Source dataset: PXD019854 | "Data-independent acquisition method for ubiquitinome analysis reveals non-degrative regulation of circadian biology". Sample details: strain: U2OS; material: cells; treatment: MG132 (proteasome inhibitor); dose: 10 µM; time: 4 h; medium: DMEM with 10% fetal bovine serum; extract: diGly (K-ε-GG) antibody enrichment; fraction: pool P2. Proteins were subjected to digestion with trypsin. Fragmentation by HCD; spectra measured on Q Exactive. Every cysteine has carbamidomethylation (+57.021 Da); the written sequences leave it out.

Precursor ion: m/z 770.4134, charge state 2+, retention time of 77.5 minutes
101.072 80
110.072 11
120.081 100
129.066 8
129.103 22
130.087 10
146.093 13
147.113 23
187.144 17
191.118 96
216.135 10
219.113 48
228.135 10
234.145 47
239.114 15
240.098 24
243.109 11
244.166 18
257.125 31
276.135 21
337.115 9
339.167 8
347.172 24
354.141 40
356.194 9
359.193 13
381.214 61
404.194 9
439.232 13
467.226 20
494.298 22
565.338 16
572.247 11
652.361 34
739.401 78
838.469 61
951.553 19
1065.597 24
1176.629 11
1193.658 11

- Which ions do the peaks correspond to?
  120.081: immonium F
191.118: a2
101.072: immonium Q
739.401: y7
838.469: y8
381.214: y3
219.113: b2
234.145: y2
257.125: int QQ
347.172: b3
1065.597: y10
147.113: y1
129.103: y1-H2O
494.298: y4
276.135: int FQ
951.553: y9
565.338: y5
359.193: int SSAL
1193.658: y11
572.247: b5-NH3
1176.629: y11-NH3
243.109: int QN
216.135: y2-H2O
228.135: int NL
130.087: y1-NH3
356.194: int QNL
404.194: int FQQ

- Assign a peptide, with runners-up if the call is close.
  AFQQNLVSSALFSK
P(correct): 0.99
Other possibilities: nothing close

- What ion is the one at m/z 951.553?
  At m/z 951.553: y9, corresponding to the last 9 residues (LVSSALFSK), charge 1+.

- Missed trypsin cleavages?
  Zero.